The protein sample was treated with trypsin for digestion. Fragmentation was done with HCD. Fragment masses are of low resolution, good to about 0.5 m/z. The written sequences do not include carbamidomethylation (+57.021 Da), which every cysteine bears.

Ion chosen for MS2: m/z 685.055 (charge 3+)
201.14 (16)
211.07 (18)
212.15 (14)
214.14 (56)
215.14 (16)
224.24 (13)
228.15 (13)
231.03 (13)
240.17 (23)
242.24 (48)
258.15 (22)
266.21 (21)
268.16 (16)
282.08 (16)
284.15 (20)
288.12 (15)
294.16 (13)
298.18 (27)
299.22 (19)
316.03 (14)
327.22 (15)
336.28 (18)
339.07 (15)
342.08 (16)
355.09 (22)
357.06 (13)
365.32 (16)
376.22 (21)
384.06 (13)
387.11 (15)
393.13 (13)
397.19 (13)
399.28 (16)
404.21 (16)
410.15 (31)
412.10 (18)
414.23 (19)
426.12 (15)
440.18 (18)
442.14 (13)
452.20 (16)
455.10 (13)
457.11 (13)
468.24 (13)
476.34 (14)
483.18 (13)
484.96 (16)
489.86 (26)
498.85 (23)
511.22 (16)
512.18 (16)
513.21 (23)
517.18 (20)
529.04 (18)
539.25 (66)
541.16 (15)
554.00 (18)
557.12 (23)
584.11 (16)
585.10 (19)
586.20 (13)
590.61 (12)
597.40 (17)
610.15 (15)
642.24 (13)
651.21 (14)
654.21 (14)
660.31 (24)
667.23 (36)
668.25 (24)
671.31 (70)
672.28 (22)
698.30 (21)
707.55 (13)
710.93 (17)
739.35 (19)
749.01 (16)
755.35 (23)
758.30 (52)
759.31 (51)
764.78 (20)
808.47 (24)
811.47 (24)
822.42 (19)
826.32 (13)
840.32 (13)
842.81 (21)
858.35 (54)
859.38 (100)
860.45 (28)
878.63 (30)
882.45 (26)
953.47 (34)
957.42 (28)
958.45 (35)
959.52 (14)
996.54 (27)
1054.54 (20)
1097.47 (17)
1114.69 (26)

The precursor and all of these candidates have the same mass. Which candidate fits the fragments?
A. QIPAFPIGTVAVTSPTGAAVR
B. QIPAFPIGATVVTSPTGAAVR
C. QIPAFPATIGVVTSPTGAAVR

Choice C (QIPAFPATIGVVTSPTGAAVR).

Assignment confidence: very high, 99%
Interpreted peaks: a2 (214.14); b3 (339.07); b4-NH3 (393.13); b4 (410.15); b10++ (498.85); b5-H2O or b11-H2O++ (539.25); y7 (671.31); y7 isotope (672.28); y16++ (749.01); y8 (758.30); y17++ (822.42); b8 (826.32); y18++ (858.35); y9 (859.38); y9 isotope (860.45); y10 (958.45); y10 isotope (959.52); b10 (996.54)